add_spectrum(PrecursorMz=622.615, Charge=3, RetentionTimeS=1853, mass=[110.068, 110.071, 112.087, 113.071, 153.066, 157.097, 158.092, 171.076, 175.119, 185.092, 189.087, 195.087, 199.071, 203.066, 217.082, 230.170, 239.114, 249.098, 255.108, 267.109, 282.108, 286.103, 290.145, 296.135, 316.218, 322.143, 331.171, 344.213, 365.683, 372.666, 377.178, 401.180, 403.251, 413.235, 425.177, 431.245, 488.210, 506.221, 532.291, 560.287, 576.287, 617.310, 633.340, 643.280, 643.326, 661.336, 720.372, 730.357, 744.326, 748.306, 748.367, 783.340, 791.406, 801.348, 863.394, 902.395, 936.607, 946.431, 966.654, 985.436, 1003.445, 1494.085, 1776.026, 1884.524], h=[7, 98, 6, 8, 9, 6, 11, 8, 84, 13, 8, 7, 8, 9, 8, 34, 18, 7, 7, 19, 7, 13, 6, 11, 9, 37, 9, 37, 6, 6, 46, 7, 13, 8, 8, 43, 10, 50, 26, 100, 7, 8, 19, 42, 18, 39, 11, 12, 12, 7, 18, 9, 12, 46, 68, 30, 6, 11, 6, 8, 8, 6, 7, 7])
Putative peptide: (+229.16)-NSETSDTTGTHESDR (confidence 99%)
Elemental formula: C69[13C]4H117N22[15N]O34 | Monoisotopic mass: 1864.8238 Da | Intensity explained: 87% | Bonds covered: 14 of 14 | Taxon: Homo sapiens | Order not shown by the fragments: none
Interpreted peaks: 110.071 (Imm-H), 112.087 (Imm-R-NH3), 158.092 (y1-NH3), 171.076 (int TS-H2O), 175.119 (y1), 189.087 (int TS), 199.071 (int SE-H2O), 203.066 (int SD), 217.082 (int SE), 230.170 (whole tag), 239.114 (int TH), 249.098 (int HE-H2O), 267.109 (int HE), 290.145 (y2), 296.135 (int GTH), 316.218 (a1), 322.143 (y5^2), 344.213 (b1), 372.666 (y6^2), 377.178 (y3), 401.180 (y7^2), 403.251 (a2), 413.235 (b2-H2O), 425.177 (int GTHE), 431.245 (b2), 488.210 (y4-H2O), 506.221 (y4), 532.291 (a3), 560.287 (b3), 633.340 (a4), 643.280 (y5), 643.326 (b4-H2O), 661.336 (b4), 720.372 (a5), 730.357 (b5-H2O), 744.326 (y6), 748.367 (b5), 783.340 (y7-H2O), 801.348 (y7), 863.394 (b6), 902.395 (y8), 946.431 (b7-H2O), 985.436 (y9-H2O), 1003.445 (y9)

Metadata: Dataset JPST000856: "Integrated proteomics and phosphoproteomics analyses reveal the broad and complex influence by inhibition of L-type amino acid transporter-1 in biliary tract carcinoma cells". Species of origin: Homo sapiens. Recorded for this sample: strain: KKU-055; material: biliary tract cancer cells; extract: whole proteome. The digest was prepared with trypsin. Tandem mass spectra were obtained on Q Exactive.